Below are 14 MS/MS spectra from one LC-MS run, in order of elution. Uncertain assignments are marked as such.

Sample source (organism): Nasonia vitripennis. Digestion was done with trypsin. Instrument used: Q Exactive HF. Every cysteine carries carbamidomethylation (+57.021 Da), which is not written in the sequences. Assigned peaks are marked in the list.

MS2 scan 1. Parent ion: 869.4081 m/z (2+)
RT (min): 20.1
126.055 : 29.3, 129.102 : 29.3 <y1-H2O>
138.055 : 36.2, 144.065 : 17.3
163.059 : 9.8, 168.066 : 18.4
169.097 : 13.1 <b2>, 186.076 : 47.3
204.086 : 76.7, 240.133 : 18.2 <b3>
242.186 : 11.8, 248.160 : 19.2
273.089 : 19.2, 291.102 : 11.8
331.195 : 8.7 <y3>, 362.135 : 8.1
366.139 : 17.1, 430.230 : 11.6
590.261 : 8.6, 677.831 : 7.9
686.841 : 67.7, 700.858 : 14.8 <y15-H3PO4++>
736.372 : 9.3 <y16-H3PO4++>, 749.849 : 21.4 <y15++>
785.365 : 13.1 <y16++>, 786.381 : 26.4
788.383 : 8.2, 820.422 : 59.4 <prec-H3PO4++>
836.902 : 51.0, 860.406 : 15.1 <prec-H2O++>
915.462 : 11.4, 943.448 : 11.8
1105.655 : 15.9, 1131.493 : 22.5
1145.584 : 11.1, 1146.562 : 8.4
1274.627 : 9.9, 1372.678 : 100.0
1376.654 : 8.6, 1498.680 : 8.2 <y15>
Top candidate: PAAPSSTSVGAASRS(ph)PSK, probability 35% / PAAPSSTSVGAAS(ph)RSPSK, probability 10% / PAAPSSTS(ph)VGAASRSPSK, probability 5%
The fragments leave the site open.

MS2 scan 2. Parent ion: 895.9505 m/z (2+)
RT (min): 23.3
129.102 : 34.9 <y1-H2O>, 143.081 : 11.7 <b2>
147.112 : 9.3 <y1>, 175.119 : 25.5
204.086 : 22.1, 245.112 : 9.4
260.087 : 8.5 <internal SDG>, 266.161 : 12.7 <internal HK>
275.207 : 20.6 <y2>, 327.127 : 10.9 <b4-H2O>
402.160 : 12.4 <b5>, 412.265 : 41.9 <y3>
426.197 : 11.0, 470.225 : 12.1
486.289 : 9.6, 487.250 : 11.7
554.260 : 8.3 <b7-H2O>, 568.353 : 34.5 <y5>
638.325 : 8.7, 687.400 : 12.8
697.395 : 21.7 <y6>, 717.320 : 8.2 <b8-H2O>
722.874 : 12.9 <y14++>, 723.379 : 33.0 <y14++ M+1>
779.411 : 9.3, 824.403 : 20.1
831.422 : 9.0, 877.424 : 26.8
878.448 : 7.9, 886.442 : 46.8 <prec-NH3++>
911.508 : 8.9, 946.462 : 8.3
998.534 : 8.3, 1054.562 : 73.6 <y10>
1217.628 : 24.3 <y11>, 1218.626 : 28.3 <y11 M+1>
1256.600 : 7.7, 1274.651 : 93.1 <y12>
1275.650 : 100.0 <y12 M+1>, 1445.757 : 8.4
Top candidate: AASDGLGYGSNVEGVHKK via the M+2 peak, probability 99%
Mods: none
Chemical formula: C76H121N23O27
Organism: Nasonia vitripennis
Stretches of unproven order: S3-D4, G9-V12, G14-V15

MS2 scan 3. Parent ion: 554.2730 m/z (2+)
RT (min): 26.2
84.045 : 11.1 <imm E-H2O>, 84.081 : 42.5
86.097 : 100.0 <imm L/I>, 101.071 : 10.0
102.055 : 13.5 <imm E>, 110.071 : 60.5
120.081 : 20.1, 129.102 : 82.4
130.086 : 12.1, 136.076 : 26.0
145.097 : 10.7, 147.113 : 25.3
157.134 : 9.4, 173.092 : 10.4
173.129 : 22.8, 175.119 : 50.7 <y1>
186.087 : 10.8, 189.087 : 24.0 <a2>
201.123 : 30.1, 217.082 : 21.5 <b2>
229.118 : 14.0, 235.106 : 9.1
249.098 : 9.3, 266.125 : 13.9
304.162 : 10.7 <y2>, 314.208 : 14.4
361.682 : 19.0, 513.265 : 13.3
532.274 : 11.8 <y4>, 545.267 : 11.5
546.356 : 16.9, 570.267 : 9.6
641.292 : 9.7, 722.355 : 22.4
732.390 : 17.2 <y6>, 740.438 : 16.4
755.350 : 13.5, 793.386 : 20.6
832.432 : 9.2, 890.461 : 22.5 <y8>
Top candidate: SESASIEVER via the M+1 peak, probability 99%
Mods: none
Chemical formula: C44H75N13O20
Organism: Nasonia vitripennis
Stretches of unproven order: S1-E2, S3-A4, S5-I6, E7-V8

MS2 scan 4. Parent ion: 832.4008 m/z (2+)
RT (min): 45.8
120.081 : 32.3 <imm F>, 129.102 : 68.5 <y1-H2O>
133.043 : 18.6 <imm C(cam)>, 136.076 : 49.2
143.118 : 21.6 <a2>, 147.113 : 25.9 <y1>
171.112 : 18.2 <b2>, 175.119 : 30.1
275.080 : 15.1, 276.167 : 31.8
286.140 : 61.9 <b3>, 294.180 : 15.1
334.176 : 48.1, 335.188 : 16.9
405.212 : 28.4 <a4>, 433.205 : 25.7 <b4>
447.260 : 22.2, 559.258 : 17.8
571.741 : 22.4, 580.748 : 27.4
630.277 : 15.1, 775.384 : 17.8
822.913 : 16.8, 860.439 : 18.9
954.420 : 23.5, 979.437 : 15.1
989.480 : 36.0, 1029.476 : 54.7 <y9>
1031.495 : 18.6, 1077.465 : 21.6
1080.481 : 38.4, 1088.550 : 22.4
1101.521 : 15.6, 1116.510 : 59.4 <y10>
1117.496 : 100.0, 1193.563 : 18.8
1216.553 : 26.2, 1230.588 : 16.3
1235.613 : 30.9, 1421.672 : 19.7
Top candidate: GLDFISPSHNCVSTK via the M+2 peak, probability 98%
Mods: only the fixed ones
Chemical formula: C71H112N20O24S
Organism: Nasonia vitripennis
Stretches of unproven order: G1-L2, P7-T14

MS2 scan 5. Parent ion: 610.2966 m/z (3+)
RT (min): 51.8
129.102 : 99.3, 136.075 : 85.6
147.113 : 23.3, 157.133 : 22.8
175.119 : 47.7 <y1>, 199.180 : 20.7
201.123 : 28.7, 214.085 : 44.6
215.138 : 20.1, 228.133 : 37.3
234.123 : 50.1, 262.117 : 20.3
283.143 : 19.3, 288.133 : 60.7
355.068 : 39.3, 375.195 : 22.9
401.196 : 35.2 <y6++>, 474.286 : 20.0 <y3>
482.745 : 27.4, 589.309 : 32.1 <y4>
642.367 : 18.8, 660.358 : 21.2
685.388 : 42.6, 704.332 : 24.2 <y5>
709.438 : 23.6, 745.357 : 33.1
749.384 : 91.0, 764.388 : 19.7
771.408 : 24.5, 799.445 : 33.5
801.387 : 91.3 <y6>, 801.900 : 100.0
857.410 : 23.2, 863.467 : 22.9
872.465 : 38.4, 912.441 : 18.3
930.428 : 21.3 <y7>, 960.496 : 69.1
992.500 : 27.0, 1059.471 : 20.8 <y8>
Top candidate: IKNGEQVEEPDDWLR via the M+1 peak, probability 90%
Mods: none
Chemical formula: C79H122N22O28
Stretches of unproven order: I1-V7, W13-L14

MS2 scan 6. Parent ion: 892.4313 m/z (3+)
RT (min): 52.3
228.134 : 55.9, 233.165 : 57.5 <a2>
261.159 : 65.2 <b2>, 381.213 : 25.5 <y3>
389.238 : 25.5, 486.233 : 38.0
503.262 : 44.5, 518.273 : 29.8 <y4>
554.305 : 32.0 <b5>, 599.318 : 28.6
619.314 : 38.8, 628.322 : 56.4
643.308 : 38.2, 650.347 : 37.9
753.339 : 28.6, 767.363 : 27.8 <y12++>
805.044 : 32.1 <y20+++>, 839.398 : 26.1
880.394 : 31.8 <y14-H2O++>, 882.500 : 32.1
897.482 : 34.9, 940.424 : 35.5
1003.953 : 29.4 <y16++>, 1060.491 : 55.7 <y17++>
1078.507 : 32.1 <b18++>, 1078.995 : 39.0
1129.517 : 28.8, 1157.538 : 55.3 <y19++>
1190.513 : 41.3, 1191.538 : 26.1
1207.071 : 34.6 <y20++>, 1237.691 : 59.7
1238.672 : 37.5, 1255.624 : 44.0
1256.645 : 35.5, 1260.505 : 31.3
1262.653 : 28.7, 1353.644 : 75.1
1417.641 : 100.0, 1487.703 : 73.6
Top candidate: IFVGHLQTEDMNRNELEEHFSK via the M+2 peak, probability 90%
Mods: none
Chemical formula: C116H177N33O38S
Stretches of unproven order: I1-F2, G4-H5, Q7-D10, M11-E18, F20-K22

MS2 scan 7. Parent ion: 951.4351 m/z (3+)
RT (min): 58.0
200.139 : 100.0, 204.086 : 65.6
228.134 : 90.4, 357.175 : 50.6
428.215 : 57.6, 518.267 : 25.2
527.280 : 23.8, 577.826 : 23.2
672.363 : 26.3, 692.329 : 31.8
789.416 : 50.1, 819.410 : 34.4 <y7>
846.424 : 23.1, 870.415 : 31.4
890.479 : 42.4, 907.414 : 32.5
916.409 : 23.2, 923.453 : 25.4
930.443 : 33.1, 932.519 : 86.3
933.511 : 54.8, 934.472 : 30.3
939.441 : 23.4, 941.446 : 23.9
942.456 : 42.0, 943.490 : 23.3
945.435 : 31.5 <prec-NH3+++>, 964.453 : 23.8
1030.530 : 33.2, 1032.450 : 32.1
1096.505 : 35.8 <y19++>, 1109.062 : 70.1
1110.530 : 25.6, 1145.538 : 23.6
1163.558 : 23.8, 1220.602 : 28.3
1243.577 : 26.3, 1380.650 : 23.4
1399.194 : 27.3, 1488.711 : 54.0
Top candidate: DVSDDQKEDIESEDDAKLDVDELTK via the M+1 peak, probability 45%

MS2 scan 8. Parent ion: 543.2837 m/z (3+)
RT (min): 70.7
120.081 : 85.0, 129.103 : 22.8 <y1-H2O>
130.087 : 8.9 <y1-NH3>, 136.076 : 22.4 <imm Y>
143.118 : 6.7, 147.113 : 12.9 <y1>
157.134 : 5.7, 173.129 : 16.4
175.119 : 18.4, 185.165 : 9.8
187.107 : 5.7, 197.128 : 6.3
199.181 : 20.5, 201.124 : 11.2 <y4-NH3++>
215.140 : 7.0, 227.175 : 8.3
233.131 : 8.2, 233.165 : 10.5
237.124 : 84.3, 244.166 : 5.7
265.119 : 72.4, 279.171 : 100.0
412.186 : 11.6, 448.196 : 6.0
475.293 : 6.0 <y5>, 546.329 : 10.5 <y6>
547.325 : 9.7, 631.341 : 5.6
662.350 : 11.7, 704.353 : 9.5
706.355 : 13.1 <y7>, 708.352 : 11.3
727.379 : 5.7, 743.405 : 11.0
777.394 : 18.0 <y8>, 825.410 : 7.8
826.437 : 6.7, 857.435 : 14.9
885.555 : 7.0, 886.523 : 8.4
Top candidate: YGAAMALGIACAGTGLK via the M+3 peak, probability 90%
Mods: only the fixed ones
Chemical formula: C70H117N19O21S2
Organism: Nasonia vitripennis
Stretches of unproven order: Y1-I9, G13-L16

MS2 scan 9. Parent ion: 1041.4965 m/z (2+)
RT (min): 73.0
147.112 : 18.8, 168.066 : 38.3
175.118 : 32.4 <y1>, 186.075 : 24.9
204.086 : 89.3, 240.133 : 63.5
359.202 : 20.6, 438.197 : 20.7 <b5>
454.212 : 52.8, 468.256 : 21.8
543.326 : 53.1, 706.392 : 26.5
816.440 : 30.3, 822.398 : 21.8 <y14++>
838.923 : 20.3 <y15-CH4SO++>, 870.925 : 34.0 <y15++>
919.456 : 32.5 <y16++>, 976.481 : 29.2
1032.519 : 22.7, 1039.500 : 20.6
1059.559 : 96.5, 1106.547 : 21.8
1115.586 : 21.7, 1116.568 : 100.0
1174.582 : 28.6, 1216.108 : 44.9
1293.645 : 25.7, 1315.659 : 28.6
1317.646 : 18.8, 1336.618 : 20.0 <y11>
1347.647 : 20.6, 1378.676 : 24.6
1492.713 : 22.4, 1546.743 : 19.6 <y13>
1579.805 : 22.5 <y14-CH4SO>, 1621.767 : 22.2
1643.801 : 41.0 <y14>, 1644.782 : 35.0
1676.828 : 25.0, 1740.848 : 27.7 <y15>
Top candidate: ADGPPPPLSEQEIEEIM(ox)GR via the M+1 peak, probability 85%
Mods: oxidation on M17
Chemical formula: C88H141N23O33S
Stretches of unproven order: A1-G3, P7-L8, S9-G18

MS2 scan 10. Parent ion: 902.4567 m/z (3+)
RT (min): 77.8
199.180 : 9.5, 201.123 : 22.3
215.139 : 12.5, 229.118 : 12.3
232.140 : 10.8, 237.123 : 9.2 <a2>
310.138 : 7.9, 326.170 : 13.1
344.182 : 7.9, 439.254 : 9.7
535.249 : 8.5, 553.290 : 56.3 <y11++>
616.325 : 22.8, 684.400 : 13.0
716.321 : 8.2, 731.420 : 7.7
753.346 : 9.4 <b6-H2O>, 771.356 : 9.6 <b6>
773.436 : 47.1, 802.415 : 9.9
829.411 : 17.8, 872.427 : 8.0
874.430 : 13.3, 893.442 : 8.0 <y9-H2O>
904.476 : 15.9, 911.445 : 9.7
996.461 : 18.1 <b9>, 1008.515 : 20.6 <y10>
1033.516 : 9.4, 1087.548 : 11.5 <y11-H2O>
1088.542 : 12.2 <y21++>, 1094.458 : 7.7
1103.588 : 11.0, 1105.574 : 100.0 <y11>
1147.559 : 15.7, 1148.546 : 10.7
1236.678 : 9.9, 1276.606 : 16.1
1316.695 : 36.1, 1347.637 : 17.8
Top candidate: TYTYELPGAPETYLPPSSTTTSISK via the M+1 peak, probability 60%

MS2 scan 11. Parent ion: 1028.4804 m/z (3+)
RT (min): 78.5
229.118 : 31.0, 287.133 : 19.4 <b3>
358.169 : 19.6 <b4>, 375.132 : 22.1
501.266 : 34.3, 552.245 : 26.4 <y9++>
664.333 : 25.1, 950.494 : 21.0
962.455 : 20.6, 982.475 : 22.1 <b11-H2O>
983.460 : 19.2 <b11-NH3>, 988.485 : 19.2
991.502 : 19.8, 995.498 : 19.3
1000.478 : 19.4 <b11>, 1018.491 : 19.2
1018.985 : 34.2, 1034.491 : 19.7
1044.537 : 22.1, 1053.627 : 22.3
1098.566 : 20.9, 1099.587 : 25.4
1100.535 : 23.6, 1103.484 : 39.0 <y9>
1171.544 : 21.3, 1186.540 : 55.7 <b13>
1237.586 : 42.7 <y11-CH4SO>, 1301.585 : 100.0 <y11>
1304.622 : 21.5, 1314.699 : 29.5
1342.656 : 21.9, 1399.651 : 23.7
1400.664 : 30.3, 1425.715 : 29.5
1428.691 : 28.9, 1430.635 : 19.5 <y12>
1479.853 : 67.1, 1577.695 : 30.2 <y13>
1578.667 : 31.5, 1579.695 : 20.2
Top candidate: ATNAGGEAQSIADFAVFEPTPDTMVEM(ox)HK via the M+3 peak, probability 50% / ATNAGGEAQSIADFAVFEPTPDTM(ox)VEMHK via the M+3 peak, probability 35%
The fragments leave the site open.

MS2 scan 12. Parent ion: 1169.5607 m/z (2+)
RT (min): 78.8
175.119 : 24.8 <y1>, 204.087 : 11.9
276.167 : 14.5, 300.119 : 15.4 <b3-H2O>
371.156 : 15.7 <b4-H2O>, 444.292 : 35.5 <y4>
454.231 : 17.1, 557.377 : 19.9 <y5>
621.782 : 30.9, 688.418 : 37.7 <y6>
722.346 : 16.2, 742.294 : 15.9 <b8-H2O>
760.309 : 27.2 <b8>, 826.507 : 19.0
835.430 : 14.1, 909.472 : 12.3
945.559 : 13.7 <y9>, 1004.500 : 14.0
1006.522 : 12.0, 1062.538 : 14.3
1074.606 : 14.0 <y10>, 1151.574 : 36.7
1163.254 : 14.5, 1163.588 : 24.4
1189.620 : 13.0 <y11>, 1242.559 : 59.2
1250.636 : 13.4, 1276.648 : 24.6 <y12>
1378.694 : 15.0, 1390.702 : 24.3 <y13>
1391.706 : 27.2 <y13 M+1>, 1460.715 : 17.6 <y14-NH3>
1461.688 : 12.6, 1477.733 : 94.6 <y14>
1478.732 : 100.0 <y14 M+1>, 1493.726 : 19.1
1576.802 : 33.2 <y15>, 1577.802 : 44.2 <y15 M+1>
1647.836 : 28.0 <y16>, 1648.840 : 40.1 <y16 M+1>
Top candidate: DTTADGQAVSNSDESAVMLGIVR via the M+2 peak, probability 99%
Mods: none
Chemical formula: C94H158N28O39S
Organism: Nasonia vitripennis
Stretches of unproven order: D1-Q7, S15-V17, G20-V22

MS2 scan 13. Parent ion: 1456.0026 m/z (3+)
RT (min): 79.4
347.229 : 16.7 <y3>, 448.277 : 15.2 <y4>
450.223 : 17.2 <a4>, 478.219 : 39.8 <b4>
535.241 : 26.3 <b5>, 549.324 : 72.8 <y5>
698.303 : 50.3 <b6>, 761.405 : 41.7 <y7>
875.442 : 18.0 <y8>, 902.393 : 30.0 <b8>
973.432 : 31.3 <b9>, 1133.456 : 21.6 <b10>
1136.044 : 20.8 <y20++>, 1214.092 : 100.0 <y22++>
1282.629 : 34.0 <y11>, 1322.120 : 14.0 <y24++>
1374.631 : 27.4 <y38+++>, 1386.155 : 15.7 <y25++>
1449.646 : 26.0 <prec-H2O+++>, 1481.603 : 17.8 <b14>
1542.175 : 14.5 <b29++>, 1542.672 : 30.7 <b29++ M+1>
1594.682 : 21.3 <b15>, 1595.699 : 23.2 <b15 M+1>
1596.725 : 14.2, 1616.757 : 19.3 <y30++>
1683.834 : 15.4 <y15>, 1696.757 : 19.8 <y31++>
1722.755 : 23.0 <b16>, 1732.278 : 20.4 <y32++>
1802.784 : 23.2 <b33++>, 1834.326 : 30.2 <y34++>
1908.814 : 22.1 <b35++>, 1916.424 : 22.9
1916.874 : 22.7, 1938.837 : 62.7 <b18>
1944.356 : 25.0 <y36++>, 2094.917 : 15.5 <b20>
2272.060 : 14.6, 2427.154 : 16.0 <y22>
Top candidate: WGPHGYGFACGSGFLQTDGVSEEELSASRPFYNPDTTSIK via the M+1 peak, probability 85%
Mods: only the fixed ones
Chemical formula: C194H278N50O64S
Stretches of unproven order: W1-G2, P3-H4, G7-F8, G11-F14, T17-D18, G19-V20, S21-L25, S26-R29, P30-Y32, P34-D35, S38-K40

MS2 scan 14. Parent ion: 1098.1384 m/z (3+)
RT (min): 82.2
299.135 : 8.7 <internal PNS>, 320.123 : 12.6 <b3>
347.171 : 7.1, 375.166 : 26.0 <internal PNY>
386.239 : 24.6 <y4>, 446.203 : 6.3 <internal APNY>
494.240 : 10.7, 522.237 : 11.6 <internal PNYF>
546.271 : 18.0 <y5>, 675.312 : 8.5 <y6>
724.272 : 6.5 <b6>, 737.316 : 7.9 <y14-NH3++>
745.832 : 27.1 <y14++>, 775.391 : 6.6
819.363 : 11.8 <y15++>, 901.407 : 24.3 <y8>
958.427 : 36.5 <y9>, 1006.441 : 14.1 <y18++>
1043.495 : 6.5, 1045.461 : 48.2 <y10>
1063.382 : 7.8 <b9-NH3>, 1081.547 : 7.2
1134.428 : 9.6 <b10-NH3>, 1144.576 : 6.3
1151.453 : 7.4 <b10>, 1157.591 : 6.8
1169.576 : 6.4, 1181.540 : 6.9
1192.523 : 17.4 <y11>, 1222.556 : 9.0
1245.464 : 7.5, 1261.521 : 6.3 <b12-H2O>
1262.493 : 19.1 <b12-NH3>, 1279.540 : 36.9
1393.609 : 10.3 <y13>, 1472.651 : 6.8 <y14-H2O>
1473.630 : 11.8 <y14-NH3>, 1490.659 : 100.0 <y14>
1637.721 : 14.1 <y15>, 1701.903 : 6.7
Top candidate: DGFMCLNNQAGAPNYFPNSFSGPEECPAAK via the M+2 peak, probability 85%
Mods: only the fixed ones
Chemical formula: C142H204N38O47S3
Organism: Nasonia vitripennis
Stretches of unproven order: D1-F3, M4-L6, N7-A10, G11-A12, P13-Y15, N18-S19, P23-E24, P27-K30